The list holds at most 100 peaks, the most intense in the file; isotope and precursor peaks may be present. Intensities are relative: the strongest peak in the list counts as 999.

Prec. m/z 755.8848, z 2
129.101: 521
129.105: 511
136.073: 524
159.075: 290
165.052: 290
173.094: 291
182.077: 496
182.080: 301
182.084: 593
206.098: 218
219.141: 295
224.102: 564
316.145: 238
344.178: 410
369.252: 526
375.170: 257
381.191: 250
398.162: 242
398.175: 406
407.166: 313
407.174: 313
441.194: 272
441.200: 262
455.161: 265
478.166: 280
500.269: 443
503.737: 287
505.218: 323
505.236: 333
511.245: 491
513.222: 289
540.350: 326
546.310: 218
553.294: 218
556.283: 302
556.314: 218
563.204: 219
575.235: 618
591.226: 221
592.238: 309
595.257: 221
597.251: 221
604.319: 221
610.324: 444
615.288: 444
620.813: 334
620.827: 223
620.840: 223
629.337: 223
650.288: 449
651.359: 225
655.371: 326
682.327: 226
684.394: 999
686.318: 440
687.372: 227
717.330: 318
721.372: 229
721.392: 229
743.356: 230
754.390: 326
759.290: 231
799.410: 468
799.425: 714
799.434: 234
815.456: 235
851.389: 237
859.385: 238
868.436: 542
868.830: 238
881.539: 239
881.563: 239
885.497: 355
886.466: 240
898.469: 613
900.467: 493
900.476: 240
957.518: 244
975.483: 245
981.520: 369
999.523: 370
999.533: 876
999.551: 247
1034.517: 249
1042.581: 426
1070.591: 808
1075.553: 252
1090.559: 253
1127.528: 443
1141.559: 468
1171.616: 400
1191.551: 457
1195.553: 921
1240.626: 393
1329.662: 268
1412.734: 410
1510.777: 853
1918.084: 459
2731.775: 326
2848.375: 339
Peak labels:
y1 +Y: 182.080
y4 +TSA: 441.200
y10: 1141.559
b5: 556.314
b6 +Q: 684.394
b7 +D: 799.410
b8 +V: 898.469
b9 +T: 999.523
b9(2+): 500.269
b10 +A: 1070.591
b11 +T: 1171.616
b13 +SA: 1329.662
y6-18: 595.257
b9-18: 981.520
b12-18: 1240.626
b12-18(2+): 620.813
a10: 1042.581
parent: 1510.777
imm Y: 136.073
Candidate: IAKGWQDVTATSAY (prob. 0.99)
PTMs: none | Theoretical neutral mass: 1509.7464 Da | Mass error: +5.7 ppm | Intensity explained: 24% | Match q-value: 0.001 | From protein: Tumor protein D52 (TPD52, P55327) | Position in protein: 123-136 | Organism: Homo sapiens | Neutral mass: 1509.755 Da | Order not fixed by the main ion series: I1-G4, S12-A13

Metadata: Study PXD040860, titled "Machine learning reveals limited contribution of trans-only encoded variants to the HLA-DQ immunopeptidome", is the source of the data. The sample originates from Homo sapiens. Experimental condition: run type: fraction series; strain: IHW09061; material: HLA-homozygous B lymphoblastoid cells; medium: RPMI with 15% fetal bovine serum and sodium pyruvate; extract: HLA-DQ-bound peptides (SPVL3 antibody affinity eluate); fraction: RP-HPLC fraction 20. The spectra come from peptides that were not subjected to protease digestion. MS used: TripleTOF 5600.